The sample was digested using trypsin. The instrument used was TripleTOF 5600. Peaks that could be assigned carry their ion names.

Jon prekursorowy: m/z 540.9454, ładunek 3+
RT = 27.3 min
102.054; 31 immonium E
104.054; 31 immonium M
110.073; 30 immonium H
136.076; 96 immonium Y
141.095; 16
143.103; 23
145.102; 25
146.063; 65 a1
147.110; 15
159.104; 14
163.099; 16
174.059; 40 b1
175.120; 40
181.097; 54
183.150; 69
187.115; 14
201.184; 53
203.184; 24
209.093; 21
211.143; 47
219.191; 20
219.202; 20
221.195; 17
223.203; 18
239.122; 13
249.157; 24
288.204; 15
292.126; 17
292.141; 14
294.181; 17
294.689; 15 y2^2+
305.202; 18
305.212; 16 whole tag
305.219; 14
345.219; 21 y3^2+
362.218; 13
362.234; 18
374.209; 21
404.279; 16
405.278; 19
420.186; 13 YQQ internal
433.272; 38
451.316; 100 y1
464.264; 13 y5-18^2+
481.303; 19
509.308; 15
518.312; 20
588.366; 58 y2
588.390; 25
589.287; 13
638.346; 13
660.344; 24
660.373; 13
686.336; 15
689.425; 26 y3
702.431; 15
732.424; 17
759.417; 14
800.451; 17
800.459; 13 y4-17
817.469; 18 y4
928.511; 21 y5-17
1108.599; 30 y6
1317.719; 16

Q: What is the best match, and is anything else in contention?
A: [+42.0106]-MEPLYQQTHK[+304.2054]
P(correct): 99%

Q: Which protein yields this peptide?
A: Golgi SNAP receptor complex member 2 (GOSR2, A0ABI7XWC0), residues 1 to 10.

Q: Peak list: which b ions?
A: b1.